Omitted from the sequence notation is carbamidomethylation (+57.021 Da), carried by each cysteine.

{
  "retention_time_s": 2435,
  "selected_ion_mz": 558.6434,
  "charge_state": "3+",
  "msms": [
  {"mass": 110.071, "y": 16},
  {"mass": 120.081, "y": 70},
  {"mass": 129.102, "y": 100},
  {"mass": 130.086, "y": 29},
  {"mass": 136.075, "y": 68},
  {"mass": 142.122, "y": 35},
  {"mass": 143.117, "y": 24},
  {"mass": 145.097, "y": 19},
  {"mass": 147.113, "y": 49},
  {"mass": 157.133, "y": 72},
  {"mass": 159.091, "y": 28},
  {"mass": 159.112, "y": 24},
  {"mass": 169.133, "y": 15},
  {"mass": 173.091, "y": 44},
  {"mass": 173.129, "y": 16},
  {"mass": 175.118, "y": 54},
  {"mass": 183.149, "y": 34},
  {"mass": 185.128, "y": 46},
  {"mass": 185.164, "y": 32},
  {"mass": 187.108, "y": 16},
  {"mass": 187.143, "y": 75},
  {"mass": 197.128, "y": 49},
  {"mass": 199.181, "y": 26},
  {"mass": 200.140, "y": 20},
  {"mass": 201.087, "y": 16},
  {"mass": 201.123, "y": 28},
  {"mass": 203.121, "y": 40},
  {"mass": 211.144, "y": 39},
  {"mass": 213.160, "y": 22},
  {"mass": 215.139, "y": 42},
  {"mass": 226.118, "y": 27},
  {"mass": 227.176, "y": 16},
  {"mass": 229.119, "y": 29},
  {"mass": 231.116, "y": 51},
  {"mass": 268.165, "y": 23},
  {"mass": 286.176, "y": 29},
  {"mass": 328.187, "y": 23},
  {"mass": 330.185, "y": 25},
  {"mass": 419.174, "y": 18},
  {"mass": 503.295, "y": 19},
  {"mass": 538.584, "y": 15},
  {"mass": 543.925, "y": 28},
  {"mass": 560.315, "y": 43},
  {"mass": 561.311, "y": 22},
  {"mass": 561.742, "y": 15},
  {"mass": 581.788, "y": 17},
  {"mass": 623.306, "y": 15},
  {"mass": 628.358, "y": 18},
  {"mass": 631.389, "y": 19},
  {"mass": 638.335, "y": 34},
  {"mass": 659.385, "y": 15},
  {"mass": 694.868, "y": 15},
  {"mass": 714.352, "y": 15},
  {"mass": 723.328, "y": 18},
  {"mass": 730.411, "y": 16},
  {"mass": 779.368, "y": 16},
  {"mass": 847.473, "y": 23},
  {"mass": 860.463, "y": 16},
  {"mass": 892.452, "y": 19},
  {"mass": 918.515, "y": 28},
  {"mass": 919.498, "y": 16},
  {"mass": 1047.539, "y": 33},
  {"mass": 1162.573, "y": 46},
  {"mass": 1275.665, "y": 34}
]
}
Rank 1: ITAILDEATDKWGIK
Match probability: 99%
Mods: none
Chemical formula: C76H124N18O24
Calculated mass: 1672.9036 Da
Precursor error: +2.9 ppm
Explained intensity: 37%
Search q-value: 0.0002
Stretches of unproven order: I1-T2, T9-D10, G13-I14
Annotation: 147.113 -> y1, 159.112 -> y3++, 503.295 -> y4, 631.389 -> y5, 847.473 -> y7, 918.515 -> y8, 1047.539 -> y9, 1162.573 -> y10, 581.788 -> y10++, 1275.665 -> y11, 638.335 -> y11++, 694.868 -> y12++, 215.139 -> b2, 286.176 -> b3, 129.102 -> y1-H2O, 130.086 -> y1-NH3, 197.128 -> b2-H2O, 268.165 -> b3-H2O, 187.143 -> a2, 159.091 -> imm(W)

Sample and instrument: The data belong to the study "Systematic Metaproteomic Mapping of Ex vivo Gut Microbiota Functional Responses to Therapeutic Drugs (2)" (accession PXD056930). Digestion protease: trypsin. Recorded with HCD fragmentation (instrument: Orbitrap Exploris 480).